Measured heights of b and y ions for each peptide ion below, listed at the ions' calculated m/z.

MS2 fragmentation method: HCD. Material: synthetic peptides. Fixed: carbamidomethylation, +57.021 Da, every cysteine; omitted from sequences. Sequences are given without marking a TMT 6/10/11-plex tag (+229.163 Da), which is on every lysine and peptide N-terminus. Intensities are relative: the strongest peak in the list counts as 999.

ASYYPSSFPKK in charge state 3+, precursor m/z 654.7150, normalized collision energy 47
301.2073 579 b1
376.2757 509 y1
388.2393 999 b2
415.7968 160 y3^2+
489.3311 40 y4^2+
532.8470 30 y5^2+
551.3027 999 b3
624.8895 90 y7^2+
714.3660 559 b4
733.5336 60 y2
811.4188 30 b5
830.5864 270 y3
898.4508 50 b6
985.4828 60 b7
1248.7716 70 y7

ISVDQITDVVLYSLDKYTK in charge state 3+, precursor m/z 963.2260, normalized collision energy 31
343.2543 220 b1
376.2757 180 y1
430.2863 100 b2
477.3234 150 y2
499.3260 999 y4^2+
529.3547 130 b3
556.8394 50 y5^2+
613.3815 60 y6^2+
640.3867 130 y3
644.3817 450 b4
656.8975 160 y7^2+
738.4291 180 y8^2+
772.4402 200 b5
794.9712 160 y9^2+
844.5054 70 y10^2+
885.5243 150 b6
894.0396 280 y11^2+
951.5530 100 y12^2+
986.5720 50 b7
997.6447 140 y4
1002.0769 180 y13^2+
1058.6189 100 y14^2+
1101.5989 330 b8
1112.6716 180 y5
1122.6482 460 y15^2+
1124.6456 130 b16^2+
1180.1617 250 y16^2+
1200.6674 180 b9
1206.1774 130 b17^2+
1225.7556 120 y6
1229.6959 90 y17^2+
1256.7012 120 b18^2+
1273.2119 360 y18^2+
1299.7357 150 b10
1312.7877 230 y7
1412.8198 90 b11
1475.8510 160 y8
1575.8832 30 b12
1588.9351 110 y9
1688.0035 40 y10
1891.0261 80 b15

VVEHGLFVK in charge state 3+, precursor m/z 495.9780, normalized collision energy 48
329.2386 649 b1
347.7079 799 b4^2+
376.2186 290 b5^2+
376.2757 500 y1
428.3070 490 b2
475.3441 250 y2
557.3496 999 b3
622.4125 130 y3
694.4086 20 b4
735.4966 20 y4
751.4300 30 b5
792.5181 30 y5

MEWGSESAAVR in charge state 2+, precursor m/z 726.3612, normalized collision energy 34
175.1190 999 y1
274.1874 70 y2
345.2245 70 y3
361.2107 519 b1
416.2616 70 y4
490.2533 799 b2
503.2936 519 y5
632.3362 70 y6
676.3326 270 b3
719.3682 100 y7
733.3541 210 b4
776.3897 440 y8
820.3861 180 b5
949.4287 370 b6
962.4690 639 y9
1036.4607 180 b7
1091.5116 509 y10
1107.4978 250 b8
1178.5349 569 b9
1277.6034 310 b10